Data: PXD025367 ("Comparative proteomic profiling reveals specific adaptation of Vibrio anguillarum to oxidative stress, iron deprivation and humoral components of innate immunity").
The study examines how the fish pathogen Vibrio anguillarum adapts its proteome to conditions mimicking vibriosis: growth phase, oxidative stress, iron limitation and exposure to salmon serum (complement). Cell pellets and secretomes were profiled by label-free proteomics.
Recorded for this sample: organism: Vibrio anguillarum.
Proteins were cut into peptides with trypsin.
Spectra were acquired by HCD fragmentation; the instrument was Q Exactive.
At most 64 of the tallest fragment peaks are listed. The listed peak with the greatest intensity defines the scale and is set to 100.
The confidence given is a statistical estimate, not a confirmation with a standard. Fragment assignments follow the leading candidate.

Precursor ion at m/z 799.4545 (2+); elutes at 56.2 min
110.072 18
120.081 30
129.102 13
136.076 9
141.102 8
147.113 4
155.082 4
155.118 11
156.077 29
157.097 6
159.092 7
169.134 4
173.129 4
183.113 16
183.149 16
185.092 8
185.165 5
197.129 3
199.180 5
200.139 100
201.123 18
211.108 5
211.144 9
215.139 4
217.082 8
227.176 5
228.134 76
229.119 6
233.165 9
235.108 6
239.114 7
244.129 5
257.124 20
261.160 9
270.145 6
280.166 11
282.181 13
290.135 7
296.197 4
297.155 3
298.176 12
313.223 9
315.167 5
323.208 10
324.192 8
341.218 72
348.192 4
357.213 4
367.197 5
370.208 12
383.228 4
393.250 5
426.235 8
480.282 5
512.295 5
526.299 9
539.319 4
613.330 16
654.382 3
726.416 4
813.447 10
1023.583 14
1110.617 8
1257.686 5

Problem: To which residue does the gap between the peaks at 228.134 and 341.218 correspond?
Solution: The gap equals 113.084 and corresponds to leucine or isoleucine (L/I), which has a residue mass of 113.084.

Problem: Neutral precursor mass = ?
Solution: The calculation (m/z − 1.00728) × 2 returns 1596.894 Da.

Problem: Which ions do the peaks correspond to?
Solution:
- y1 +H, 156.077
- y2 +T, 257.124
- y3 +L, 370.208
- y5 +GV, 526.299
- y6 +S, 613.330
- y7 +I, 726.416
- y8 +S, 813.447
- y10 +PI, 1023.583
- y10^2, 512.295
- y11 +S, 1110.617
- y12 +F, 1257.686
- b2 +NL, 228.134
- b3 +L, 341.218
- y2-H2O, 239.114
- b2-NH3, 211.108
- b3-H2O, 323.208
- b3-NH3, 324.192
- a2, 200.139
- a3, 313.223
- internal GV-CO, 129.102
- internal GV, 157.097
- internal IS-CO, 173.129
- internal IS-H2O, 183.113
- internal PI-CO, 183.149
- internal SP, 185.092
- internal LT-H2O, 197.129
- internal LL-CO, 199.180
- internal IS, 201.123
- internal PI, 211.144
- internal LT, 215.139
- internal LL, 227.176
- internal LF-CO, 233.165
- internal FS, 235.108
- internal SGV, 244.129
- internal LF, 261.160
- internal SPI-H2O, 280.166
- internal SPI, 298.176
- internal LFS, 348.192
- internal ISGV, 357.213
- H immonium, 110.072
- F immonium, 120.081

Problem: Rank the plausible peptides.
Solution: NLLFSPISISGVLTH
Conf.: 99%

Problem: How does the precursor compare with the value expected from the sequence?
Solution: Against the calculated m/z of 799.4510, the error is +4.3 ppm.

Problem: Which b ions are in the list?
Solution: b2 and b3.